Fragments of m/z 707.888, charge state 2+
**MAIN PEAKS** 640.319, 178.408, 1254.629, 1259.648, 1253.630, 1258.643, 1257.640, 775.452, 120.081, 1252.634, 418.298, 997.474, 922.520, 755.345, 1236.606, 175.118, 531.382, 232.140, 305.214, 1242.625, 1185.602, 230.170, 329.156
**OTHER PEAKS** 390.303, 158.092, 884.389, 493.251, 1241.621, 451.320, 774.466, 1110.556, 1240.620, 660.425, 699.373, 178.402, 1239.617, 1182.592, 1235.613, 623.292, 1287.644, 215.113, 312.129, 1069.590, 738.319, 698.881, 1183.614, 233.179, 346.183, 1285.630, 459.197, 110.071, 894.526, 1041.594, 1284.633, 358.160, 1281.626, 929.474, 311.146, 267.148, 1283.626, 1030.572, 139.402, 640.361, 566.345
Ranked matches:
- (+304.21)-LLQ(+0.98)DFFNGR, 99%
PTMs: a TMTpro tag on the N-terminus and deamidation on Q3; Calculated mass: 1413.7577 Da; Bonds covered: 8 of 8; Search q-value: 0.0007; From protein: Heat shock 70 kDa protein 1A (HSPA1A, P0DMV8); Precursor neutral mass: 1413.761 Da; Order not shown by the fragments: none
Ions assigned: 640.32 = y5 | 775.45 = b4 | 120.08 = imm F | 418.30 = b1 | 997.47 = y8 | 922.52 = b5 | 755.35 = y6 | 175.12 = y1 | 531.38 = b2 | 232.14 = y2 | 305.21 = whole tag | 329.16 = y3-NH3 | 390.30 = a1 | 158.09 = y1-NH3 | 884.39 = y7 | 493.25 = y4 | 660.43 = b3 | 699.37 = precursor-NH3^2 | 623.29 = y5-NH3 | 215.11 = y2-NH3 | 1069.59 = b6 | 738.32 = y6-NH3 | 698.88 = precursor-H2O^2 | 346.18 = y3 | 894.53 = a5 | 1041.59 = a6 | 358.16 = LQ(+0.98)D internal

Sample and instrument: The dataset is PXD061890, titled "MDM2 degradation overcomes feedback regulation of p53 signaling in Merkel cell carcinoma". The sample material stems from Homo sapiens. Proteins were subjected to digestion with trypsin. Acquisition details: instrument Orbitrap Fusion Lumos, fragmentation HCD.